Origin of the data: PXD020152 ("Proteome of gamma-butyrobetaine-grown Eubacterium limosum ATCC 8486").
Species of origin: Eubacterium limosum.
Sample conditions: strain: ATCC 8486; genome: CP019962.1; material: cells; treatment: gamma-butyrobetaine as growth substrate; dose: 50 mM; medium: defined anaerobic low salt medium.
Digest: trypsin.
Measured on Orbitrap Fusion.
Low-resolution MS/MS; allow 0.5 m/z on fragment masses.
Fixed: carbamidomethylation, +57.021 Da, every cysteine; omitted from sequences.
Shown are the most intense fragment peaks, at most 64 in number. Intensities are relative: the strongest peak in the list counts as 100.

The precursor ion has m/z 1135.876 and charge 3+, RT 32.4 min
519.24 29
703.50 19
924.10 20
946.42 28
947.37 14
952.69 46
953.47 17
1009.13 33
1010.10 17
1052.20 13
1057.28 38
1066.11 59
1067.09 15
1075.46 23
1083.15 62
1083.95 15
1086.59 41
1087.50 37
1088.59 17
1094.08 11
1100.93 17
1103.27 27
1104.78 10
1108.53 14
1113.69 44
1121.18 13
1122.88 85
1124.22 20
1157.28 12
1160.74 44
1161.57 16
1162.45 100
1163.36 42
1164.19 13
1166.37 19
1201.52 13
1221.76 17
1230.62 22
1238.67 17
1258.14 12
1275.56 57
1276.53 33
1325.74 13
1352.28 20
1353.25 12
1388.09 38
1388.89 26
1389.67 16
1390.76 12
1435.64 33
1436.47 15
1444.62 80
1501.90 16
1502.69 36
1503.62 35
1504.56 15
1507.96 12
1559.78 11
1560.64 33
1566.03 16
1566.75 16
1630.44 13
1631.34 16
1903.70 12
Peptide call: ALSYLAHSSGVN[Deamidated]GMIGGQTGDILSENEAINEEK (confidence 95%)
Modified residues: deamidation on N12 | Chemical formula: C143H229N39O55S | Calculated monoisotopic mass: 3404.6042 Da | Bonds covered: 17 of 32 | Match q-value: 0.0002 | Neutral mass: 3404.606 Da | Order not shown by the fragments: A1-H7, G10-V11, G13-M14, G17-T19, G20-I22, N26-E27, N30-E31
Matched peaks: 519.24 = y4+, 946.42 = y8+, 947.37 = y8+ isotope, 952.69 = y18++, 1009.13 = y19++, 1066.11 = b22++, 1075.46 = y9+, 1086.59 = b11+, 1094.08 = y21-H2O++, 1103.27 = y21++, 1113.69 = b23-H2O++, 1122.88 = b23++, 1157.28 = b24-H2O++, 1160.74 = y22++, 1162.45 = y10+, 1163.36 = y10+ isotope, 1166.37 = b24++, 1201.52 = b12+, 1221.76 = b25-H2O++, 1230.62 = b25++ or a13+, 1238.67 = y24++, 1275.56 = y11+, 1276.53 = y11+ isotope, 1325.74 = y26++, 1352.28 = b27++, 1388.09 = b28++, 1444.62 = b29++, 1502.69 = b15+, 1559.78 = b16+, 1560.64 = y14+, 1566.03 = b31++, 1630.44 = b32++, 1903.70 = y18+